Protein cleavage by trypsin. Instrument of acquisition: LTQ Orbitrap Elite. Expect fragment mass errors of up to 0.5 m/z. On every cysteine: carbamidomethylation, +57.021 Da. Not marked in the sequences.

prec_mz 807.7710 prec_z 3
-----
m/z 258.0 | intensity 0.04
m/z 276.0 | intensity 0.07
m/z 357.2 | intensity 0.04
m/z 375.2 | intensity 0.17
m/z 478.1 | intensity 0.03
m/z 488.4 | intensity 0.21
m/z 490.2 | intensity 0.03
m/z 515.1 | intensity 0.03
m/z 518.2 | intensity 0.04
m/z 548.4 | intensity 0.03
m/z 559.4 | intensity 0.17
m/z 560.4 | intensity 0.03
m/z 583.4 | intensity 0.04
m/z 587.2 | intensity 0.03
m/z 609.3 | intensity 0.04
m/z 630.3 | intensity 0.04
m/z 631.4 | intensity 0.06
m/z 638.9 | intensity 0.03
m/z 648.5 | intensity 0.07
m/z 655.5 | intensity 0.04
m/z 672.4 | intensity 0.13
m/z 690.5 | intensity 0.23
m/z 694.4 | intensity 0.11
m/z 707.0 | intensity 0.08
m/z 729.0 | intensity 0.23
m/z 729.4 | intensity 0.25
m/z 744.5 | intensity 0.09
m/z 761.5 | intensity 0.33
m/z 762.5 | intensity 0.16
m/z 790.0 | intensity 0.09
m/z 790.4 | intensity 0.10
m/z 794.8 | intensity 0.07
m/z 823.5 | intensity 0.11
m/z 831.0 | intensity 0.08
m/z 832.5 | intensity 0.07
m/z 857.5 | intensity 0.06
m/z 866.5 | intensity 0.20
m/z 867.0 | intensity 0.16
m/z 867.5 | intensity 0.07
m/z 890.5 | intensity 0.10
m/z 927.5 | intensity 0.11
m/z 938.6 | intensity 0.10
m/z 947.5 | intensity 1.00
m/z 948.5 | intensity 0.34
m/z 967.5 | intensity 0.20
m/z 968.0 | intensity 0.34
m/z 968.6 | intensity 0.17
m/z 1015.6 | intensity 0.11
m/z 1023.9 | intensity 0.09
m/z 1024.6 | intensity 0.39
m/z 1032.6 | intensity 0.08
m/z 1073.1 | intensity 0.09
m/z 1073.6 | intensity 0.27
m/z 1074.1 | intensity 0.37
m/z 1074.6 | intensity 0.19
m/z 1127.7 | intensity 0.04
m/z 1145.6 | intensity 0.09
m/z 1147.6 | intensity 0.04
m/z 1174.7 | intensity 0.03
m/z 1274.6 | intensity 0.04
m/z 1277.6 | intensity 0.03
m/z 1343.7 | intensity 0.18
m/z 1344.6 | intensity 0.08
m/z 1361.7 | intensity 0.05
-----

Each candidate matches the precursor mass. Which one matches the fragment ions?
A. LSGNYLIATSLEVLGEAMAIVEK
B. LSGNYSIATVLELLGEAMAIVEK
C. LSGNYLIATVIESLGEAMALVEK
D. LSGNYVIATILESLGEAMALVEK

It is C, LSGNYLIATVIESLGEAMALVEK. Matched fragment ions of the b and y series: 14 for A, 11 for B, 19 for C and 15 for D.

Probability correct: 0.99
Peak labels: 375.2 [y3], 488.4 [y4], 559.4 [y5], 690.5 [y6], 890.5 [y8], 947.5 [y9], 1147.6 [y11], 638.9 [y12²⁺], 648.5 [b6], 832.5 [b8], 1032.6 [b10], 1361.7 [b13], 866.5 [b17²⁺], 967.5 [b19²⁺], 1023.9 [b20²⁺], 357.2 [y3-H2O], 518.2 [b5-NH3], 631.4 [b6-NH3], 1127.7 [b11-H2O], 729.0 [b14-H2O²⁺], 857.5 [b17-H2O²⁺], 672.4 [y6-H2O or b13-H2O²⁺], 744.5 [b7-NH3 or y7-NH3], 761.5 [y7 or b7], 1073.6 [b21²⁺ or y20-H2O²⁺], 1145.6 [b11 or y22-H2O²⁺], 560.4 [y5 13C], 948.5 [y9 13C]